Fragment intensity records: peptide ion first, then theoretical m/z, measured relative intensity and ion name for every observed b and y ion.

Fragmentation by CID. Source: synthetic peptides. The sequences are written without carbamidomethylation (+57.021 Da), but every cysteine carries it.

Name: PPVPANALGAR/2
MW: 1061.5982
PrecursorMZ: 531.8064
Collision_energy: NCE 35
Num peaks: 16
175.119 10 y1
195.113 40 b2
294.181 190 b3
303.178 20 y3
385.219 310 y8²⁺
416.262 20 y4
434.754 70 y9²⁺
483.280 90 y10²⁺
487.299 20 y5
601.342 30 y6
672.379 40 y7
760.435 10 b8
769.432 999 y8
868.500 100 y9
888.494 20 b10
965.553 110 y10

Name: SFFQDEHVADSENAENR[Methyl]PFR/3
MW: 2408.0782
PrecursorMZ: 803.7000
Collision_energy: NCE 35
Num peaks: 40
235.108 27 b2
352.204 68 y5²⁺
382.176 68 b3
419.240 68 y3
446.185 27 b7²⁺
452.243 68 y7²⁺
495.719 14 b8²⁺
509.265 178 y8²⁺
510.235 68 b4
531.238 14 b9²⁺
589.357 55 y4
617.302 739 y10²⁺
625.262 41 b5
632.267 27 b11²⁺
674.816 301 y11²⁺
696.789 82 b12²⁺
703.400 96 y5
710.334 575 y12²⁺
753.810 68 b13²⁺
754.304 55 b6
759.868 534 y13²⁺
789.329 123 b14²⁺
828.398 534 y14²⁺
832.442 14 y6
853.850 27 b15²⁺
891.363 96 b7
892.919 507 y15²⁺
910.872 27 b16²⁺
950.433 862 y16²⁺
990.432 137 b8
995.930 68 b17²⁺
1014.462 424 y17²⁺
1017.522 27 y8
1044.456 27 b18²⁺
1061.469 55 b9
1087.996 999 y18²⁺
1117.990 68 b19²⁺
1146.565 41 y9
1176.496 178 b10
1233.597 82 y10

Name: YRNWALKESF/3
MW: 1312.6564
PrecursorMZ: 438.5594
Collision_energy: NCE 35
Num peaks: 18
166.086 90 y1
253.118 10 y2
310.651 190 b4²⁺
312.174 170 y5²⁺
320.172 10 b2
346.169 979 b5²⁺
347.692 60 y6²⁺
402.711 130 b6²⁺
434.215 10 b3
510.256 210 y4
531.280 60 b8²⁺
574.796 330 b9²⁺
575.804 220 y9²⁺
620.294 80 b4
623.340 999 y5
691.331 80 b5
694.377 110 y6
804.415 20 b6

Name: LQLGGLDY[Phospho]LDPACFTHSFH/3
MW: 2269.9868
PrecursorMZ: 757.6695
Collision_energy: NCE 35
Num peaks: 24
242.150 60 b2
355.234 40 b3
468.195 10 y7²⁺
469.277 30 b5
527.236 10 y4
552.240 200 y9²⁺
582.361 50 b6
628.284 20 y5
666.296 20 y11²⁺
697.388 20 b7
775.352 10 y6
787.810 30 y12²⁺
845.324 80 y13²⁺
901.866 50 y14²⁺
930.377 130 y15²⁺
935.383 10 y7
958.887 460 y16²⁺
1006.420 30 y8
1015.429 999 y17²⁺
1053.502 10 b9
1058.466 10 b18²⁺
1103.473 60 y9
1168.529 70 b10
1218.500 10 y10

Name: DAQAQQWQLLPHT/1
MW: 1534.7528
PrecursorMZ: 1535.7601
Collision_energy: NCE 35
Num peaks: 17
467.261 10 y4
514.226 40 b5
580.345 40 y5
642.284 90 b6
708.404 30 y6
828.363 160 b7
894.483 110 y7
956.422 130 b8
1022.542 30 y8
1069.506 639 b9
1150.600 20 y9
1182.590 999 b10
1221.637 50 y10
1279.643 20 b11
1349.696 20 y11
1416.702 340 b12
1420.733 310 y12

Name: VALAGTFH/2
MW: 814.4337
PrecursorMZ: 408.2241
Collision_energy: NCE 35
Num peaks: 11
156.077 30 y1
171.113 380 b2
284.197 270 b3
303.145 30 y2
323.171 400 y6²⁺
355.234 320 b4
358.690 30 y7²⁺
461.214 619 y4
532.251 549 y5
645.336 999 y6
716.373 100 y7

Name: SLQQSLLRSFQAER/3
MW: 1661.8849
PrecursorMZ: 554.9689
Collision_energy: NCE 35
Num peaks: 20
201.123 60 b2
329.182 20 b3
375.199 40 y3
447.233 120 y7²⁺
457.241 20 b4
463.775 80 b8²⁺
503.257 200 y4
507.291 20 b9²⁺
544.273 20 b5
560.317 20 y9²⁺
580.825 40 b10²⁺
603.833 190 y10²⁺
644.854 40 b11²⁺
650.326 30 y5
657.357 10 b6
667.862 450 y11²⁺
680.373 10 b12²⁺
731.892 999 y12²⁺
737.358 70 y6
770.441 20 b7

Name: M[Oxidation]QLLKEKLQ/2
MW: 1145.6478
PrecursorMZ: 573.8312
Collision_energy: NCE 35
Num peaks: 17
259.153 210 y4²⁺
260.160 631 y2
276.101 631 b2
388.255 210 y3
389.185 999 b3
436.284 53 y7²⁺
444.255 105 b7²⁺
500.314 789 y8²⁺
502.269 421 b4
517.298 421 y4
630.364 53 b5
645.393 841 y5
758.477 946 y6
759.407 473 b6
871.561 473 y7
887.502 421 b7
1000.586 631 b8

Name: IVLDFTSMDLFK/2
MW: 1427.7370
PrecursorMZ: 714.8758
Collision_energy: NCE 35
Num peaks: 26
213.160 90 b2
294.181 51 y2
326.244 77 b3
370.686 26 y6²⁺
407.265 51 y3
421.210 26 y7²⁺
441.271 128 b4
494.744 154 y8²⁺
522.292 192 y4
552.258 77 y9²⁺
588.339 179 b5
608.800 500 y10²⁺
653.333 205 y5
658.334 102 y11²⁺
689.387 179 b6
740.365 346 y6
776.419 90 b7
841.412 371 y7
907.459 141 b8
988.481 282 y8
1022.486 38 b9
1103.508 474 y9
1135.570 51 b10
1216.592 999 y10
1282.639 77 b11
1315.660 13 y11

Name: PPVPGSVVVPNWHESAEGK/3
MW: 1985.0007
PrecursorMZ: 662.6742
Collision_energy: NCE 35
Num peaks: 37
195.113 20 b2
204.134 50 y2
294.181 100 b3
333.177 10 y3
379.177 30 y7²⁺
404.214 30 y4
448.255 20 b5
472.217 60 y8²⁺
491.246 70 y5
529.239 40 y9²⁺
535.287 50 b6
577.765 999 y10²⁺
620.289 170 y6
627.299 130 y11²⁺
634.356 440 b7
676.833 20 y12²⁺
683.867 100 b13²⁺
733.424 350 b8
748.388 140 b14²⁺
757.348 220 y7
769.884 10 y14²⁺
791.904 60 b15²⁺
798.394 50 y15²⁺
827.423 50 b16²⁺
832.493 729 b9
846.921 440 y16²⁺
891.944 400 b17²⁺
896.455 30 y17²⁺
920.455 90 b18²⁺
929.545 100 b10
943.427 120 y8
944.981 90 y18²⁺
1043.588 70 b11
1057.470 40 y9
1154.522 450 y10
1229.668 50 b12
1253.591 40 y11

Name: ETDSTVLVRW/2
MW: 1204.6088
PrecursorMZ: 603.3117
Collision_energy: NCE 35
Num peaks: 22
205.097 100 y1
231.098 20 b2
346.124 30 b3
361.198 999 y2
387.237 10 y6²⁺
430.753 20 y7²⁺
433.157 30 b4
460.267 450 y3
488.267 50 y8²⁺
501.267 190 b9²⁺
534.204 90 b5
538.790 120 y9²⁺
573.351 909 y4
633.273 120 b6
672.419 310 y5
746.357 200 b7
773.467 250 y6
845.425 220 b8
860.499 70 y7
975.526 120 y8
1001.526 390 b9
1076.573 10 y9

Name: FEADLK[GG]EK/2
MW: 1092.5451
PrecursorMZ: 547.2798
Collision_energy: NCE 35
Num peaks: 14
276.155 40 y2
277.118 410 b2
348.155 80 b3
409.224 30 y6²⁺
463.182 90 b4
473.746 20 y7²⁺
518.293 260 y3
576.266 50 b5
631.377 200 y4
746.404 260 y5
817.441 999 y6
818.404 380 b6
946.484 60 y7
947.447 70 b7

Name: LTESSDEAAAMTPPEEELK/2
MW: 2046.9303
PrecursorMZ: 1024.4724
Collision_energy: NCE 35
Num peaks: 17
518.246 10 b5
744.377 40 y6
762.315 10 b7
833.352 40 b8
841.430 999 y7
904.389 80 b9
917.407 20 y17²⁺
942.478 400 y8
975.427 120 b10
1073.518 200 y9
1106.467 130 b11
1144.555 220 y10
1207.515 280 b12
1215.593 100 y11
1286.630 40 y12
1415.672 20 y13
1530.663 20 b15

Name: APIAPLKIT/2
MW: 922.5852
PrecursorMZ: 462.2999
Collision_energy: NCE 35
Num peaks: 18
169.097 130 b2
233.150 60 y2
282.181 260 b3
286.194 140 y5²⁺
346.229 50 b7²⁺
353.218 539 b4
361.245 40 y3
378.255 60 y7²⁺
402.771 280 b8²⁺
426.781 549 y8²⁺
450.271 20 b5
474.329 10 y4
563.355 30 b6
571.381 999 y5
642.419 579 y6
691.450 180 b7
755.503 290 y7
804.534 240 b8